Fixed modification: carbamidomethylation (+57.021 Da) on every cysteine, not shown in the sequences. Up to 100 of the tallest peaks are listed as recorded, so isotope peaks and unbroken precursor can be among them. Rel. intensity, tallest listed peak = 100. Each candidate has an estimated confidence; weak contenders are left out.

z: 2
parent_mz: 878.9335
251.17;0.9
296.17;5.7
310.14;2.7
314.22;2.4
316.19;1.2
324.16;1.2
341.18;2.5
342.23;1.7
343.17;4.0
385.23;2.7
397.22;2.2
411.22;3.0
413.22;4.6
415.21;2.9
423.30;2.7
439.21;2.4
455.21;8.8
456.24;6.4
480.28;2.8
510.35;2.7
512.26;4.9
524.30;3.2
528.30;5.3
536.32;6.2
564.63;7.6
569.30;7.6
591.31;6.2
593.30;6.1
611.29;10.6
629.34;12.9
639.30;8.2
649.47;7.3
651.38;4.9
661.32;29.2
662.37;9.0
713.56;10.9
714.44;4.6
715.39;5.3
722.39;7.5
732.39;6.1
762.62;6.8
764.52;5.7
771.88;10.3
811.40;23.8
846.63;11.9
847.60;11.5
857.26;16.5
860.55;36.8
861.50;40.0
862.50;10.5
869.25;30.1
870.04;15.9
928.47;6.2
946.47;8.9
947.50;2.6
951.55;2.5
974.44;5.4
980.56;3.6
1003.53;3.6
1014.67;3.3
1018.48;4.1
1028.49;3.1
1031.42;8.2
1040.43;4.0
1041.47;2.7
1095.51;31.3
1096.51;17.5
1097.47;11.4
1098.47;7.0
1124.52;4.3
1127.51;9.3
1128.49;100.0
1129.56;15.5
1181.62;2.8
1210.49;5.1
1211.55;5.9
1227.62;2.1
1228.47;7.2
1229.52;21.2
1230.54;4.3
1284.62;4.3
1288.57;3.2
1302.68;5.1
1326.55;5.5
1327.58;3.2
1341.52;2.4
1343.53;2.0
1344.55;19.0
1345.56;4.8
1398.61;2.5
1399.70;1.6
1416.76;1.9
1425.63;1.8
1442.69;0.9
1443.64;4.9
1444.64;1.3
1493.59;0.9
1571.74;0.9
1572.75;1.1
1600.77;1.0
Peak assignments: 341.18 [y2+]; 455.21 [y3+]; 639.30 [y5+]; 811.40 [y7+]; 974.44 [y8+]; 1031.42 [y9+]; 1128.49 [y10+]; 1229.52 [y11+]; 1344.55 [y12+]; 1443.64 [y13+]; 722.39 [y13++]; 771.88 [y14++]; 314.22 [b3+]; 413.22 [b4+]; 528.30 [b5+]; 629.34 [b6+]; 946.47 [b9+]; 1003.53 [b10+]; 1302.68 [b13+]; 1416.76 [b14+]; 324.16 [y2-NH3+]; 1211.55 [y11-H2O+]; 1326.55 [y12-H2O+]; 1425.63 [y13-H2O+]; 713.56 [y13-H2O++]; 296.17 [b3-H2O+]; 510.35 [b5-H2O+]; 611.29 [b6-H2O+]; 928.47 [b9-H2O+]; 1284.62 [b13-H2O+]; 1398.61 [b14-H2O+]; 385.23 [a4+]; 947.50 [b9+ isotope]; 1129.56 [y10+ isotope]; 1230.54 [y11+ isotope]; 1345.56 [y12+ isotope]; 1444.64 [y13+ isotope]
Top hit: LTVVDTPGYGDAINCR(+6.02) [99%]
Chemical formula: C68[13C]6H119N21O26S
Theoretical neutral mass: 1755.8557 Da
Error: -1.9 ppm
Intensity explained: 43%
Bonds covered: 12 of 15
From protein: Septin-2 (SEPTIN2, Q15019)
Protein positions: 97-112
Protein's organism: Homo sapiens

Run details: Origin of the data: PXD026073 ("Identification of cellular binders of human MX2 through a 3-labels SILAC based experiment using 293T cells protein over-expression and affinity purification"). This one is from Homo sapiens. Conditions of this sample: strain: 293T; material: cell lysate; extract: streptavidin affinity purification. Protease for the digest: trypsin. Instrument used: LTQ Orbitrap Velos. Fragment m/z values are accurate only to about 0.5.